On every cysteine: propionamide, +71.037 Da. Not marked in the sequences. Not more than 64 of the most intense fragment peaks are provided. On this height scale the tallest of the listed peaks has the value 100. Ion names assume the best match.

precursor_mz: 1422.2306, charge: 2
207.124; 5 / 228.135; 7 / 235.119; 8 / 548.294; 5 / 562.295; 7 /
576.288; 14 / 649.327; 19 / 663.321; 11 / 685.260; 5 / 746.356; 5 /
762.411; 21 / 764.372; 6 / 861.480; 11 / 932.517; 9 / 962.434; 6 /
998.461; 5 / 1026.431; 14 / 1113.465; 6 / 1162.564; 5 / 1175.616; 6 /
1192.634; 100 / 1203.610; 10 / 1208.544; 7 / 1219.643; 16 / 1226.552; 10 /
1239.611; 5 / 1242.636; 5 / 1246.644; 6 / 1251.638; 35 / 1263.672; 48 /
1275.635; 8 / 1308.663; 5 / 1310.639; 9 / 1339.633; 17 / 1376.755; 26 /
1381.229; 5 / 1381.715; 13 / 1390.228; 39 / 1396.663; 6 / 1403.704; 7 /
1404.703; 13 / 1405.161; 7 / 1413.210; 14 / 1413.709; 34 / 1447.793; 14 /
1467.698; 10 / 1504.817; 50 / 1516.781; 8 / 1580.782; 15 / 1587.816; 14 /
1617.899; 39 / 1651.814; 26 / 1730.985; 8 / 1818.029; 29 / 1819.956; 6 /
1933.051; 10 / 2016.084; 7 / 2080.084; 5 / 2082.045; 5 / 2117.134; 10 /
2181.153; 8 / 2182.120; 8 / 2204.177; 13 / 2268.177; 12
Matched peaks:
y11 1192.634
y15 1504.817
y12 1263.672
precursor-CH4SO^2 1390.228
y16 1617.899
y24^2 1251.638
precursor-NH3^2 1413.709
y18 1818.029
y13 1376.755
b16 1651.814
y7 762.411
y6 649.327
b12 1339.633
y24-CH4SO^2 1219.643
b15 1580.782
b16-CH4SO 1587.816
b5 576.288
y14 1447.793
b9 1026.431
precursor-H2O^2 1413.210
y22 2268.177
y8 861.480
b6 663.321
b14 1467.698
y19 1933.051
b11 1226.552
y21-CH4SO 2117.134
y9 932.517
y17 1730.985
int PH 235.119
b12-CH4SO 1275.635
b15-CH4SO 1516.781
y20-CH4SO 2016.084
b2 228.135
y5 562.295
b11-H2O 1208.544
b9-CH4SO 962.434
y11-NH3 1175.616
y12-NH3 1246.644
b7 764.372
b13 1396.663
b10 1113.465
b7-H2O 746.356
b20 2082.045
a5 548.294
y24-H2O^2 1242.636
int PHSTM(ox)D 685.260
y20 2080.084
int PH-CO 207.124
y25^2 1308.663
Leading candidate: NLNPHSTM(ox)DSILGALAPYAVLSSSNVR
Confidence: very strong
Chemical formula: C122H199N35O41S
Calculated mass: 2842.4283 Da
Matched intensity: 87%
Protein: RNA-binding protein 10 (RBM10, P98175)
Species: Homo sapiens
Observed mass: 2842.447 Da

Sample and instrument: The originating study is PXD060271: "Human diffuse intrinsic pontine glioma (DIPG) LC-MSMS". organism=Homo sapiens. The proteins underwent trypsin digestion. Instrument: Q Exactive HF (fragmentation by HCD).